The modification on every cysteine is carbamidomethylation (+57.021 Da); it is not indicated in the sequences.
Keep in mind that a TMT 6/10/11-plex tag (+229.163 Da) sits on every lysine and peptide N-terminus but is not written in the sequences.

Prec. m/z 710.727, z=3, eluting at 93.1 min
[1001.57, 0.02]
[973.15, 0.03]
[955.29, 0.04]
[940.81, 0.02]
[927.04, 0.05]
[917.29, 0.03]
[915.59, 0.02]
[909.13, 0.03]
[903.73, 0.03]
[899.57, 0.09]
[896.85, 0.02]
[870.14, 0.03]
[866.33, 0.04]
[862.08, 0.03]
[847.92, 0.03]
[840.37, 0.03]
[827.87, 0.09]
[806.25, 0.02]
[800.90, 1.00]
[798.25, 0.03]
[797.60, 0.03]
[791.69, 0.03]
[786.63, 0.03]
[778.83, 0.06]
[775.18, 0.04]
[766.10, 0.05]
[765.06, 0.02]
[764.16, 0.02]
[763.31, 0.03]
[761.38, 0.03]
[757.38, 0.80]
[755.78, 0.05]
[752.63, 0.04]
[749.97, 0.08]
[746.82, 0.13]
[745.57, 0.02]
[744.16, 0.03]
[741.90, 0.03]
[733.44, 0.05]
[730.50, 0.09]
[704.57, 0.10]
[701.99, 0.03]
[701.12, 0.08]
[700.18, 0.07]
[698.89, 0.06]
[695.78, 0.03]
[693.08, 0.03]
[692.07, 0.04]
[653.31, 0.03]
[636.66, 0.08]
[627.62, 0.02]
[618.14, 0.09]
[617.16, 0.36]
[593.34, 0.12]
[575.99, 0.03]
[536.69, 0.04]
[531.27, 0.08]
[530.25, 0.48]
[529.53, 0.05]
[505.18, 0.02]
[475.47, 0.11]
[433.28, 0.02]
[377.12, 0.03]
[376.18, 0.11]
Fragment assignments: y1 376.18 | y3 530.25 | y4 617.16 | y5 730.50 | b8^2 593.34 | b9^2 636.66 | b10^2 701.12 | b11^2 757.38 | b12^2 800.90 | y1 13C 377.12 | y3 13C 531.27 | y4 13C 618.14
Peptide matches:
- ACTALYYLSQLSPGK (99%)
Elemental formula: C91[13C]8H158N20[15N]2O27S | Calculated monoisotopic mass: 2129.1597 Da | Share of listed intensity explained: 61% | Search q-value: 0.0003 | Taxon: Mus musculus | Neutral mass: 2129.159 Da | Residues the ladder does not order: A1-L8, P13-G14

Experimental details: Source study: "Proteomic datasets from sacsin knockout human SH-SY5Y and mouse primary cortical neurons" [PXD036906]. Organism: Mus musculus. The proteins were cleaved with trypsin. Ion dissociation was performed by CID. Low-resolution MS/MS; allow 0.5 m/z on fragment masses.